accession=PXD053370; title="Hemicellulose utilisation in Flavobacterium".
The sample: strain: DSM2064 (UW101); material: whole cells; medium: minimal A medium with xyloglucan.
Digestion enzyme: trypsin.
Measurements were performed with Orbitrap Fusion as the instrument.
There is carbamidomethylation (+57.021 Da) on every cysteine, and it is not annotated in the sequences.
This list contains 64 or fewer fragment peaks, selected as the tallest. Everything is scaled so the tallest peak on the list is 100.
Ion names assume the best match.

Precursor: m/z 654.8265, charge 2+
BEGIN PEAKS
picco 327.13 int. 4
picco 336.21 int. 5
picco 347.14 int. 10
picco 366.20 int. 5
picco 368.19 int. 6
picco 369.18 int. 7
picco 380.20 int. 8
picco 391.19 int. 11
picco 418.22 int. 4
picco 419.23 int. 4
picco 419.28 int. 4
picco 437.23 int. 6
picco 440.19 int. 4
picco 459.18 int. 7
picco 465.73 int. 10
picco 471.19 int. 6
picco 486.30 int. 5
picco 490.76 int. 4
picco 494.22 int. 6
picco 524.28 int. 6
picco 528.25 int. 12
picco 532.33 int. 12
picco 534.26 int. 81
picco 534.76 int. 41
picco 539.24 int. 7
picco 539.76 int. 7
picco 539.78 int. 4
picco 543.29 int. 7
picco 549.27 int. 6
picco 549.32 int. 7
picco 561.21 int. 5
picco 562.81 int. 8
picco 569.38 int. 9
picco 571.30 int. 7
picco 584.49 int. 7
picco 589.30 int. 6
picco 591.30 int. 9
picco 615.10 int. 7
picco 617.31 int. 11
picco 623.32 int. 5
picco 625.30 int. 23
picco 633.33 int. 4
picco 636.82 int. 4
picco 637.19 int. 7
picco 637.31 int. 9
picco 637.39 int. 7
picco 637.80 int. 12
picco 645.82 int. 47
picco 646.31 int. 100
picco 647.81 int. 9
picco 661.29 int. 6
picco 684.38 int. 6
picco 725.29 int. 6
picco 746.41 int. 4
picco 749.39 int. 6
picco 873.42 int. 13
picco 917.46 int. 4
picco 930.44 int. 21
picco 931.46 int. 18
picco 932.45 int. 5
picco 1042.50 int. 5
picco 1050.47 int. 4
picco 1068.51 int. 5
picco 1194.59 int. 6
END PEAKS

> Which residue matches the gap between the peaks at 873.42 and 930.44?
Gap of 57.02 observed, consistent with residue mass 57.02 for glycine (G).

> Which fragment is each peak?
y3 (391.19), y4 (528.25), y7 (873.42), y8 (930.44), y8^2 (465.73), y9^2 (534.26), b5 (549.32), y9-17 (1050.47), b4-18 (418.22), b6-17 (633.33), parent-18^2 (645.82), parent-17^2 (646.31)

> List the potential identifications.
QLHGLTMHSER
Certainty: firm, 99%

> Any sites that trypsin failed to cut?
The peptide contains none.